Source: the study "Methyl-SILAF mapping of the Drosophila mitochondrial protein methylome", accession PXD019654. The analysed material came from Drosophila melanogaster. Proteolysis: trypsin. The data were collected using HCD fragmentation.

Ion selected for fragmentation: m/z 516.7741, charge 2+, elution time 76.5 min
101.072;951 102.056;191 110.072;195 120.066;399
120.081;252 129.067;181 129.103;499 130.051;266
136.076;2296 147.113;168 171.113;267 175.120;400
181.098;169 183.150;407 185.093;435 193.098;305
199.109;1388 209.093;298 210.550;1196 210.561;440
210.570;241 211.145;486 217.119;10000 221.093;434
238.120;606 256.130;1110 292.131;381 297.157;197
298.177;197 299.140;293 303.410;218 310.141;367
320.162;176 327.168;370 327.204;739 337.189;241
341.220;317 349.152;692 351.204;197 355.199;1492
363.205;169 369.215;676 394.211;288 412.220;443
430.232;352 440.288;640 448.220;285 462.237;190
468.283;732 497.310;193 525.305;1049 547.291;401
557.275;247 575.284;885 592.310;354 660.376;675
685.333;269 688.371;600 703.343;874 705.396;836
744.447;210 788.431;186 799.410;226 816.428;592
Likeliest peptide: IPSAVGYQPT, 99%
Error: +4.7 ppm
Bond coverage: 8 of 9
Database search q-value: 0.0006
Measured neutral mass: 1031.534 Da
Peak labels:
101.072;951 [Q immonium] 102.056;191 [y1-H2O] 110.072;195 [?] 120.066;399 [y1]
120.081;252 [?] 129.067;181 [?] 129.103;499 [?] 130.051;266 [?]
136.076;2296 [Y immonium] 147.113;168 [?] 171.113;267 [int AV] 175.120;400 [?]
181.098;169 [?] 183.150;407 [a2] 185.093;435 [int PS] 193.098;305 [int GY-CO]
199.109;1388 [y2-H2O] 209.093;298 [?] 210.550;1196 [?] 210.561;440 [?]
210.570;241 [?] 211.145;486 [b2] 217.119;10000 [y2] 221.093;434 [int GY]
238.120;606 [int PSA-H2O] 256.130;1110 [int PSA] 292.131;381 [int YQ] 297.157;197 [?]
298.177;197 [b3] 299.140;293 [?] 303.410;218 [?] 310.141;367 [?]
320.162;176 [int VGY] 327.168;370 [y3-H2O] 327.204;739 [?] 337.189;241 [?]
341.220;317 [a4] 349.152;692 [int GYQ] 351.204;197 [b4-H2O] 355.199;1492 [int PSAV]
363.205;169 [?] 369.215;676 [b4] 394.211;288 [?] 412.220;443 [int PSAVG]
430.232;352 [?] 440.288;640 [a5] 448.220;285 [int VGYQ] 462.237;190 [?]
468.283;732 [b5] 497.310;193 [a6] 525.305;1049 [b6] 547.291;401 [?]
557.275;247 [?] 575.284;885 [int PSAVGY] 592.310;354 [?] 660.376;675 [a7]
685.333;269 [?] 688.371;600 [b7] 703.343;874 [?] 705.396;836 [?]
744.447;210 [?] 788.431;186 [a8] 799.410;226 [b8-NH3] 816.428;592 [b8]